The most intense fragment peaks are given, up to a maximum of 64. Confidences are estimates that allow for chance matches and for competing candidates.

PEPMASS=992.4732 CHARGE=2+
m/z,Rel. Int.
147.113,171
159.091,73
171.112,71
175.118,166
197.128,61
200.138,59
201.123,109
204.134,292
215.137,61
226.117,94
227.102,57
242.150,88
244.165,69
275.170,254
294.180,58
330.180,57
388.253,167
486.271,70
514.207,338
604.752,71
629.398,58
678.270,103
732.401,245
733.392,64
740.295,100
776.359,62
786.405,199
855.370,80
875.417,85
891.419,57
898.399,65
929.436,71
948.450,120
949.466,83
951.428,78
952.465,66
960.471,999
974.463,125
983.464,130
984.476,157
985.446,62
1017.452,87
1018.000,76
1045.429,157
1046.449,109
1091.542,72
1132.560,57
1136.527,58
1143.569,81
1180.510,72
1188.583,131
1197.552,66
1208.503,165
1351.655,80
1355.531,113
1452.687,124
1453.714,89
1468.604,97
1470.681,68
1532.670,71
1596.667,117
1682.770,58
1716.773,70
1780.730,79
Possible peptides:
- C[Pyro-carbamidomethyl]VRDPETGFYM[Oxidation]LQLAGK (0.65)
Peak identities: {"147.113": "y1", "204.134": "y2", "242.150": "internal-LAG", "275.170": "y3", "388.253": "y4", "514.207": "b4", "604.752": "b10^2", "629.398": "y6", "678.270": "b11^2", "740.295": "b6", "855.370": "b14^2", "983.464": "precursor-H2O^2", "1045.429": "b9", "1143.569": "y10", "1208.503": "b10", "1355.531": "b11", "1452.687": "y13-H2O", "1453.714": "y13-NH3", "1468.604": "b12", "1532.670": "b13-CH4SO", "1596.667": "b13"}

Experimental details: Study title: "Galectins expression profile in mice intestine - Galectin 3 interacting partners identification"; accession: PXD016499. The sample under study is from Mus musculus. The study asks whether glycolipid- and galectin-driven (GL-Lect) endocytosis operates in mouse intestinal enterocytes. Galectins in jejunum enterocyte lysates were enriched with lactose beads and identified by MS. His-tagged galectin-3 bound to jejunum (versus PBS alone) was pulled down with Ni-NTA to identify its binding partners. Sample conditions: strain: C57BL/6; material: jejunum enterocytes. Digestion protease: trypsin. Ion dissociation was performed by HCD.